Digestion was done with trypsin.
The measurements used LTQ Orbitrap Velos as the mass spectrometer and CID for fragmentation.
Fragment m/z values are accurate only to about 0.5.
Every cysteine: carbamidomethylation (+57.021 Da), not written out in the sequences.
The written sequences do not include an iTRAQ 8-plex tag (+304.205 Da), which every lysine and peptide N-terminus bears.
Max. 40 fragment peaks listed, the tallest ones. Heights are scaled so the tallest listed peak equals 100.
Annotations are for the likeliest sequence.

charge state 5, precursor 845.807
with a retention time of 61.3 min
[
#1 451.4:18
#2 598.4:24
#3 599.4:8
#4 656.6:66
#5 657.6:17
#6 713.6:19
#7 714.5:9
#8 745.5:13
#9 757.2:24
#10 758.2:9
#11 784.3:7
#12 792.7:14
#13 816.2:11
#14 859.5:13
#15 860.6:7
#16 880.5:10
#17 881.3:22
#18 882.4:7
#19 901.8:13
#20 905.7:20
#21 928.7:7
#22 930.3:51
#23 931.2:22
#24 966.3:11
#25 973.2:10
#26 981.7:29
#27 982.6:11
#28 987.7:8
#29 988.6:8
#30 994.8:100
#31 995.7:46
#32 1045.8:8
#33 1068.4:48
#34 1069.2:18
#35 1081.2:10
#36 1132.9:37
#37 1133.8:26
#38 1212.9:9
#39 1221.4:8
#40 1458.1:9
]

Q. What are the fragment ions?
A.
- 451.4: y1
- 598.4: y2
- 745.5: y3
- 859.5: y4
- 987.7: y5
- 656.6: y8^2
- 713.6: y9^2
- 757.2: y10^2
- 792.7: y11^2
- 901.8: y12^2
- 981.7: y13^2
- 816.2: b12^2
- 880.5: b13^2
- 930.3: b14^2
- 994.8: b15^2
- 1068.4: b16^2
- 1132.9: b17^2
- 1212.9: b18^2
- 1458.1: b22^2
- 599.4: y2 isotope
- 860.6: y4 isotope

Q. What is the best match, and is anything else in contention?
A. VFPDQFIHLGGDEVEFECW(diox)ASNPNIQNFM(ox)K [0.85]

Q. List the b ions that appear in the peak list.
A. b12, b13, b14, b15, b16, b17, b18 and b22.

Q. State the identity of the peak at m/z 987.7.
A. The annotation at m/z 987.7 is y5, which stands for the last 5 residues (QNFMK), charge 1+.

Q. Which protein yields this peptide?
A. Beta-hexosaminidase subunit beta (Hexb, Q6AXR4, Rattus norvegicus), residues 321 to 350.